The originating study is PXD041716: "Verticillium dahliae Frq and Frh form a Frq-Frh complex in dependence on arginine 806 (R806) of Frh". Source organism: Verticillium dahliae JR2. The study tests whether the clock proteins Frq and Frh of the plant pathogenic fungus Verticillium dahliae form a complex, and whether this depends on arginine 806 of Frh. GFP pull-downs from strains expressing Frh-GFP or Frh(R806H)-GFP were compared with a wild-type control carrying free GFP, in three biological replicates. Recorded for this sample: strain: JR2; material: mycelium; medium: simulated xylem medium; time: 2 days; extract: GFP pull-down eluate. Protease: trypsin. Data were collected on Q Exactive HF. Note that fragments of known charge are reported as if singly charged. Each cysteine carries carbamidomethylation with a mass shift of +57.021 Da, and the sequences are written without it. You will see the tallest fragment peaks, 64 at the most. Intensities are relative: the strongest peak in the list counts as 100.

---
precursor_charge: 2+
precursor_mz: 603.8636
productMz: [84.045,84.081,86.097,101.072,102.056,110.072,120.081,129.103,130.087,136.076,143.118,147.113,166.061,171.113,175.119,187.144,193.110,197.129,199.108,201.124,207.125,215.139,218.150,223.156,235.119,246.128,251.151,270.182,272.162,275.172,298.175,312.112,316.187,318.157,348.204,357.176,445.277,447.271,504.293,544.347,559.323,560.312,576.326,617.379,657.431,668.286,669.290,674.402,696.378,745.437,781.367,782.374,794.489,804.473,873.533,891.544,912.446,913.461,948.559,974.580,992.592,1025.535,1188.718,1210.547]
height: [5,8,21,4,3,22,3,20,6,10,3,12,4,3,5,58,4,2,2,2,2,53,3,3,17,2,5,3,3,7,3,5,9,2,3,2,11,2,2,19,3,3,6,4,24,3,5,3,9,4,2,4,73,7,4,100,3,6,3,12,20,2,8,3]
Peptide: TLTPHLVGLGAK [high]
PTMs: none; Formula: C55H95N15O15; Precursor mass error: -0.5 ppm; Matched intensity: 81%; Bonds covered: 9 of 11; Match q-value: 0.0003; Residues whose order the peaks leave open: T1-L2, G8-L9
Matched peaks: 84.08 (immonium K-NH3), 86.10 (immonium L/I), 110.07 (immonium H), 129.10 (y1-H2O), 130.09 (y1-NH3), 143.12 (internal GL-CO), 147.11 (y1), 171.11 (internal GL), 187.14 (a2), 197.13 (b2-H2O), 199.11 (internal TP), 201.12 (y2-NH3), 207.13 (internal PH-CO), 215.14 (b2), 218.15 (y2), 223.16 (internal HL-CO), 235.12 (internal PH), 251.15 (internal HL), 270.18 (internal LVG), 275.17 (y3), 298.18 (b3-H2O), 316.19 (b3), 348.20 (internal PHL), 445.28 (y5), 447.27 (internal PHLV), 504.29 (internal PHLVG), 544.35 (y6), 617.38 (internal PHLVGL), 657.43 (y7), 794.49 (y8), 891.54 (y9), 974.58 (y10-H2O), 992.59 (y10)